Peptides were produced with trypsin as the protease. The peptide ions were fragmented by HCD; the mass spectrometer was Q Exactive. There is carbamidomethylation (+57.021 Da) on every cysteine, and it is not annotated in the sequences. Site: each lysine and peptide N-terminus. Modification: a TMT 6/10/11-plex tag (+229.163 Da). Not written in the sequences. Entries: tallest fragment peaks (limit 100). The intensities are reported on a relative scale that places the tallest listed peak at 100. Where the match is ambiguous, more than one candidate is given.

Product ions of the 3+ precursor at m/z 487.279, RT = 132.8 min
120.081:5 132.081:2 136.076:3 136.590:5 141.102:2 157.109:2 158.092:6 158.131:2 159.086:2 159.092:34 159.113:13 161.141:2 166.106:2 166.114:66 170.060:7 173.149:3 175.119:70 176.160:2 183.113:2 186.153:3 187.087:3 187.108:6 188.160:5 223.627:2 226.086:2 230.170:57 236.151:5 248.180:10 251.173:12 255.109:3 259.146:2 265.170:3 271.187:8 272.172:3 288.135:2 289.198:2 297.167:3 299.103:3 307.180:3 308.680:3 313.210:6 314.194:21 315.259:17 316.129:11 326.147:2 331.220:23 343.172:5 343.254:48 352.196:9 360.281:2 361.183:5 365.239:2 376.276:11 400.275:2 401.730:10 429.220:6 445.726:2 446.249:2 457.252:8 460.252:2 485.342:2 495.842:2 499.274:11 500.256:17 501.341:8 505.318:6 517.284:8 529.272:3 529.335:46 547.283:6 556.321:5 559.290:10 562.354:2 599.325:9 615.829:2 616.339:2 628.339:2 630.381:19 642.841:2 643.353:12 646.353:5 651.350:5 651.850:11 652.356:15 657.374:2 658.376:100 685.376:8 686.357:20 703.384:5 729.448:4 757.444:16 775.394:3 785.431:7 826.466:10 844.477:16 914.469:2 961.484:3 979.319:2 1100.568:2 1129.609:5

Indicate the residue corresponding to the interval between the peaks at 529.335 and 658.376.
The separation is 129.041, consistent with glutamate (E) at residue mass 129.043.

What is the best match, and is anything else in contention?
LWEVSVADRR
Reliability: 0.99
Runners-up: -

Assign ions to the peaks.
  658.376 b(3)
  175.119 y(1)
  166.114 y(2)++
  230.170 intact tag
  343.254 b(1)
  529.335 b(2)
  159.092 imm. W
  331.220 y(2)
  314.194 y(2)-NH3
  686.357 y(6)-NH3
  630.381 a(3)
  315.259 a(1)
  500.256 y(4)-NH3
  844.477 b(5)
  757.444 b(4)
  159.113 internal VS-CO
  643.353 b(9)++
  316.129 internal WE
  499.274 y(4)-H2O
  401.730 y(7)++
  559.290 y(9)++
  826.466 b(5)-H2O
  352.196 y(6)++
  599.325 y(5)-NH3
  685.376 y(6)-H2O
  501.341 a(2)
  517.284 y(4)
  785.431 y(7)-NH3
  187.108 internal VS
  429.220 y(3)-NH3
  313.210 y(2)-H2O
  158.092 y(1)-NH3
  1129.609 b(8)
  703.384 y(6)
  343.172 internal ADR
  729.448 a(4)
  308.680 y(5)++
  259.146 y(4)++
  223.627 y(3)++
  914.469 y(8)-NH3
  288.135 internal WE-CO
  157.109 y(1)-H2O
  446.249 y(3)

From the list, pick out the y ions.
y1, y2, y3, y4, y5, y6, y7 and y9.

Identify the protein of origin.
NF-kappa-B inhibitor-interacting Ras-like protein 2 (NKIRAS2, Q9NYR9), residues 146 to 155.

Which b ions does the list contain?
b1, b2, b3, b4, b5, b8 and b9.